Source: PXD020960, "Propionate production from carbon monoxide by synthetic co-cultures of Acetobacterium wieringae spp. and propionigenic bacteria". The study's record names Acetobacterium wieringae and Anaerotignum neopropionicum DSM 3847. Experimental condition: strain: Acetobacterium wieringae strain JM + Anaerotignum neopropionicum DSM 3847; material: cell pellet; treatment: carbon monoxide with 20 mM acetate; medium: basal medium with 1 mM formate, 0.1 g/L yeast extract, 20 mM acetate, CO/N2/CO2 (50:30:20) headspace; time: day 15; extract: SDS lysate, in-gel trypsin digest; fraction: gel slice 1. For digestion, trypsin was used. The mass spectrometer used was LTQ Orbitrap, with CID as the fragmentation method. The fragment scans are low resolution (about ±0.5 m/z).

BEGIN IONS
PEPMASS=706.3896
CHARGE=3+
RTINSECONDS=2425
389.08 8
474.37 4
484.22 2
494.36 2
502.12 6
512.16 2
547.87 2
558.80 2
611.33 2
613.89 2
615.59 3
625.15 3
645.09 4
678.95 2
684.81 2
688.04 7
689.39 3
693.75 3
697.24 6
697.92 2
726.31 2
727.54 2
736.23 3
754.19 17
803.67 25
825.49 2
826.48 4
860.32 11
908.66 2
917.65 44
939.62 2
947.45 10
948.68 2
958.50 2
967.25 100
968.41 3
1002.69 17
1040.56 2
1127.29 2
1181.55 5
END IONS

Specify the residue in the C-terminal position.
K, that is, lysine.

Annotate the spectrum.
y6 736.23
y11 2+ 625.15
y12 2+ 689.39
y13 2+ 754.19
y14 2+ 803.67
y15 2+ 860.32
y16 2+ 917.65
y17 2+ 967.25
y18 2+ 1002.69
b5 512.16
b6 611.33
y8-H2O 947.45
b5-H2O 494.36

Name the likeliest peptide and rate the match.
IAVDLVEEGLITKEEALM[+15.9949]K (confidence 99%)

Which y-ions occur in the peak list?
y6, y11, y12, y13, y14, y15, y16, y17 and y18.

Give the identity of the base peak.
The ion y17 2+ gives the peak at m/z 967.25; it corresponds to the last 17 residues (VDLVEEGLITKEEALMK), charge 2+.